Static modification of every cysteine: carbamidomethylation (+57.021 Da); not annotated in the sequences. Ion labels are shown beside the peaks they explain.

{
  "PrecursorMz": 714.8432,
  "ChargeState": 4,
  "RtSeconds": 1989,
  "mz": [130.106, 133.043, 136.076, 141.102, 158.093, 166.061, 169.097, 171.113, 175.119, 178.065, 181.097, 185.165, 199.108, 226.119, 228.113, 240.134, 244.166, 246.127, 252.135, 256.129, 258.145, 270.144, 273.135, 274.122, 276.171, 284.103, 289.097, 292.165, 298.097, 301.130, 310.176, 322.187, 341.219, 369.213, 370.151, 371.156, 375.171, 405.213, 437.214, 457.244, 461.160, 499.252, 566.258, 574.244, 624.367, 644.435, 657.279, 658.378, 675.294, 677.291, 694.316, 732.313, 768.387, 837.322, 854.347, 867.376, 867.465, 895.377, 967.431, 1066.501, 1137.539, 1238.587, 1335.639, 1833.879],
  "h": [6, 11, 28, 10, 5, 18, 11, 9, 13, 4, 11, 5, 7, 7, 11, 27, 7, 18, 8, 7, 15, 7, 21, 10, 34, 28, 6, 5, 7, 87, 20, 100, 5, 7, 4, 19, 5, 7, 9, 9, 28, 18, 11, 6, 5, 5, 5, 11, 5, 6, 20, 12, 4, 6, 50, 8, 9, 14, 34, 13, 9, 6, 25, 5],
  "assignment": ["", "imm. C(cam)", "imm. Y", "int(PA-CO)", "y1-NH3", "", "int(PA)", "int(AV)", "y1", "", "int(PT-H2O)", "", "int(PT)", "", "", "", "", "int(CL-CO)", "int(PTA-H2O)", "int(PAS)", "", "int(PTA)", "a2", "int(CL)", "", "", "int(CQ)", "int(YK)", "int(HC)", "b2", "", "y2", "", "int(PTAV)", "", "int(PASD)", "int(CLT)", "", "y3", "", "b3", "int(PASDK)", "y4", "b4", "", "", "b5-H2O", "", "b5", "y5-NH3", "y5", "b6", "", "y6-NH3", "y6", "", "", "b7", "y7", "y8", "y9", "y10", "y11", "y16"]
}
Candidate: YHCLTGYKPASDKPTAVICQEDFR [very strong, 99%]
Modifications: only the fixed ones
Molecular formula: C125H190N34O39S2
Theoretical neutral mass: 2855.3371 Da
Explained intensity: 73%
Bonds covered: 18 of 23
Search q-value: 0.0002
Source protein: Complement component 4 binding protein alpha (C4BPA, A0A3Q2HVB6)
Protein's organism: Equus caballus
Measured neutral mass: 2855.344 Da
Order taken from the database: Y1-H2, P9-K13

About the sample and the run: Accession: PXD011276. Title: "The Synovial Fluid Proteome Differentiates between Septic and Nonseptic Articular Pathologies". Sample organism: Equus caballus. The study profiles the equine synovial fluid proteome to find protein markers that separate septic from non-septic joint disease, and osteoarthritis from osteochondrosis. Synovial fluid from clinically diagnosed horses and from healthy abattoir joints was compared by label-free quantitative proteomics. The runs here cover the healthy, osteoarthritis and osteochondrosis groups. The sample was digested using trypsin. Data acquired on Q Exactive.